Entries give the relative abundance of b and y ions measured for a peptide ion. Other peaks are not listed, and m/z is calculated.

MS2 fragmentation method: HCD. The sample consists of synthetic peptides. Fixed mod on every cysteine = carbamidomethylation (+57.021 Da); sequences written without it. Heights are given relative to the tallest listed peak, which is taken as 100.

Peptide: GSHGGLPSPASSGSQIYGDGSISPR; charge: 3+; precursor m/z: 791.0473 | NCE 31
- 145.061,3 (b(2))
- 175.119,4 (y(1))
- 272.172,15 (y(2))
- 282.120,3 (b(3))
- 339.141,2 (b(4))
- 359.204,21 (y(3))
- 395.696,6 (b(9)^2+)
- 396.163,5 (b(5))
- 431.214,6 (b(10)^2+)
- 472.288,5 (y(4))
- 474.730,5 (b(11)^2+)
- 476.230,3 (y(9)^2+)
- 509.247,42 (b(6))
- 518.246,2 (b(12)^2+)
- 546.757,5 (b(13)^2+)
- 559.320,5 (y(5))
- 590.273,6 (b(14)^2+)
- 606.299,3 (b(7))
- 616.341,40 (y(6))
- 640.318,2 (y(12)^2+)
- 654.302,11 (b(15)^2+)
- 693.331,22 (b(8))
- 710.844,6 (b(16)^2+)
- 731.368,14 (y(7))
- 788.390,70 (y(8))
- 790.384,4 (b(9))
- 792.376,1 (b(17)^2+)
- 839.905,3 (y(17)^2+)
- 861.421,13 (b(10))
- 878.400,2 (b(19)^2+)
- 948.453,7 (b(11))
- 951.453,100 (y(9))
- 1035.485,4 (b(12))
- 1064.537,26 (y(10))
- 1092.507,3 (b(13))
- 1179.539,4 (b(14))
- 1192.596,6 (y(11))
- 1279.628,4 (y(12))
- 1307.597,9 (b(15))
- 1336.649,5 (y(13))
- 1420.682,3 (b(16))
- 1423.681,3 (y(14))
- 1510.713,2 (y(15))

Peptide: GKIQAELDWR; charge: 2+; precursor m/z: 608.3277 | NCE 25
- 175.119,4 (y(1))
- 186.124,38 (b(2))
- 299.208,19 (b(3))
- 361.198,100 (y(2))
- 427.266,7 (b(4))
- 476.225,6 (y(3))
- 498.303,6 (b(5))
- 515.769,7 (y(8)^2+)
- 579.817,5 (y(9)^2+)
- 589.309,9 (y(4))
- 627.346,5 (b(6))
- 718.352,15 (y(5))
- 740.430,4 (b(7))
- 789.389,33 (y(6))
- 855.457,50 (b(8))
- 917.448,37 (y(7))
- 1030.532,31 (y(8))
- 1041.536,1 (b(9))

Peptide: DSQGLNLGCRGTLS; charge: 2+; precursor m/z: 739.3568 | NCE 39
- 106.050,11 (y(1))
- 203.066,19 (b(2))
- 219.134,9 (y(2))
- 331.125,11 (b(3))
- 388.146,54 (b(4))
- 501.230,4 (b(5))
- 533.304,10 (y(5))
- 693.335,17 (y(6))
- 750.356,100 (y(7))
- 863.440,45 (y(8))
- 977.483,72 (y(9))
- 1090.567,17 (y(10))
- 1147.589,49 (y(11))

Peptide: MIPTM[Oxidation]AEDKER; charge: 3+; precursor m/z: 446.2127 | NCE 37
- 175.119,54 (y(1))
- 216.632,3 (y(3)^2+)
- 245.132,15 (b(2))
- 274.145,8 (y(4)^2+)
- 304.162,21 (y(2))
- 338.667,1 (y(5)^2+)
- 374.185,14 (y(6)^2+)
- 432.257,74 (y(3))
- 447.703,19 (y(7)^2+)
- 498.227,30 (y(8)^2+)
- 546.753,16 (y(9)^2+)
- 547.283,46 (y(4))
- 603.295,4 (y(10)^2+)
- 676.326,41 (y(5))
- 747.363,100 (y(6))
- 894.399,18 (y(7))
- 995.446,14 (y(8))

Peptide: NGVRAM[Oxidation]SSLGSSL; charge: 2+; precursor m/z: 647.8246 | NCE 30
- 132.102,30 (y(1))
- 172.072,8 (b(2))
- 219.134,100 (y(2))
- 271.140,9 (b(3))
- 306.166,10 (y(3))
- 363.187,9 (y(4))
- 410.193,19 (b(8)^2+)
- 427.241,9 (b(4))
- 466.735,10 (b(9)^2+)
- 476.271,6 (y(5))
- 495.245,28 (b(10)^2+)
- 538.761,9 (b(11)^2+)
- 563.304,7 (y(6))
- 582.277,9 (b(12)^2+)
- 645.314,16 (b(6))
- 732.346,14 (b(7))
- 819.378,48 (b(8))
- 932.462,63 (b(9))
- 989.483,56 (b(10))
- 1076.515,51 (b(11))
- 1163.547,13 (b(12))

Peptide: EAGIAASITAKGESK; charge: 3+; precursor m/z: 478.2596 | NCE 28
- 147.113,4 (y(1))
- 201.087,4 (b(2))
- 234.145,12 (y(2))
- 258.108,3 (b(3))
- 360.698,3 (y(7)^2+)
- 417.240,4 (y(8)^2+)
- 420.209,4 (y(4))
- 460.756,24 (y(9)^2+)
- 496.275,36 (y(10)^2+)
- 531.793,100 (y(11)^2+)
- 548.304,3 (y(5))
- 588.335,3 (y(12)^2+)
- 616.846,15 (y(13)^2+)
- 619.341,6 (y(6))
- 652.364,2 (y(14)^2+)
- 720.389,14 (y(7))
- 833.473,3 (y(8))
- 920.505,6 (y(9))
- 991.542,1 (y(10))
- 1062.579,1 (y(11))

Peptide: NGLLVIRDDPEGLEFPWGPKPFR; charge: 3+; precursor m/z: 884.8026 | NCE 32
- 172.072,23 (b(2))
- 175.119,7 (y(1))
- 285.156,53 (b(3))
- 322.187,1 (y(2))
- 322.698,2 (y(5)^2+)
- 351.208,11 (y(6)^2+)
- 398.240,15 (b(4))
- 419.240,22 (y(3))
- 444.248,11 (y(7)^2+)
- 492.774,75 (y(8)^2+)
- 497.308,6 (b(5))
- 498.777,1 (b(9)^2+)
- 547.335,2 (y(4))
- 566.309,35 (y(9)^2+)
- 611.825,2 (b(11)^2+)
- 630.830,5 (y(10)^2+)
- 640.336,12 (b(12)^2+)
- 644.388,23 (y(5))
- 687.372,2 (y(11)^2+)
- 696.878,4 (b(13)^2+)
- 701.409,39 (y(6))
- 715.883,5 (y(12)^2+)
- 761.399,5 (b(14)^2+)
- 766.493,2 (b(7))
- 828.930,16 (y(14)^2+)
- 881.520,4 (b(8))
- 883.460,2 (b(16)^2+)
- 887.489,24 (y(7))
- 984.541,100 (y(8))
- 996.547,42 (b(9))
- 1022.008,2 (y(17)^2+)
- 1078.550,6 (y(18)^2+)
- 1128.084,10 (y(19)^2+)
- 1131.610,21 (y(9))
- 1184.626,15 (y(20)^2+)
- 1222.643,6 (b(11))
- 1239.644,1 (b(22)^2+)
- 1241.168,2 (y(21)^2+)
- 1260.652,11 (y(10))
- 1269.679,1 (y(22)^2+)
- 1279.664,15 (b(12))
- 1392.748,4 (b(13))
- 1430.758,4 (y(12))
- 1521.791,16 (b(14))
- 1656.853,5 (y(14))
- 1668.859,8 (b(15))

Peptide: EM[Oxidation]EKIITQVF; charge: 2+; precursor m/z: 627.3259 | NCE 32
- 166.086,100 (y(1))
- 265.155,47 (y(2))
- 277.085,13 (b(2))
- 406.128,6 (b(3))
- 431.223,9 (b(7)^2+)
- 495.252,10 (b(8)^2+)
- 534.223,9 (b(4))
- 647.307,34 (b(5))
- 760.391,30 (b(6))
- 861.439,19 (b(7))
- 989.497,41 (b(8))
- 1088.566,7 (b(9))

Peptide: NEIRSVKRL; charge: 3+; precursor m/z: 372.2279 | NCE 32
- 132.102,3 (y(1))
- 244.093,4 (b(2))
- 258.187,2 (y(4)^2+)
- 288.203,17 (y(2))
- 301.703,3 (y(5)^2+)
- 379.753,90 (y(6)^2+)
- 416.298,43 (y(3))
- 436.295,100 (y(7)^2+)
- 500.817,64 (y(8)^2+)
- 513.278,2 (b(4))
- 515.366,7 (y(4))
- 602.398,19 (y(5))

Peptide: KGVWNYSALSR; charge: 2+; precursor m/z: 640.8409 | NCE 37
- 175.119,36 (y(1))
- 186.124,17 (b(2))
- 262.151,10 (y(2))
- 285.192,29 (b(3))
- 375.235,8 (y(3))
- 446.272,13 (y(4))
- 471.271,12 (b(4))
- 533.304,45 (y(5))
- 585.314,4 (b(5))
- 696.367,56 (y(6))
- 748.378,2 (b(6))
- 810.410,84 (y(7))
- 835.410,2 (b(7))
- 906.447,4 (b(8))
- 996.490,100 (y(8))
- 1019.531,2 (b(9))
- 1095.558,21 (y(9))
- 1152.580,72 (y(10))

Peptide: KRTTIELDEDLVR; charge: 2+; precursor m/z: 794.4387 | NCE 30
- 175.119,60 (y(1))
- 274.187,4 (y(2))
- 285.203,14 (b(2))
- 387.271,100 (y(3))
- 502.298,20 (y(4))
- 601.307,34 (b(10)^2+)
- 601.817,12 (y(10)^2+)
- 631.341,79 (y(5))
- 657.849,13 (b(11)^2+)
- 707.383,10 (b(12)^2+)
- 729.425,13 (b(6))
- 730.391,34 (y(12)^2+)
- 746.368,9 (y(6))
- 859.452,19 (y(7))
- 957.536,73 (b(8))
- 988.495,11 (y(8))
- 1086.579,13 (b(9))
- 1101.579,5 (y(9))
- 1201.606,73 (b(10))
- 1202.626,47 (y(10))
- 1303.674,30 (y(11))
- 1314.690,11 (b(11))
- 1413.758,18 (b(12))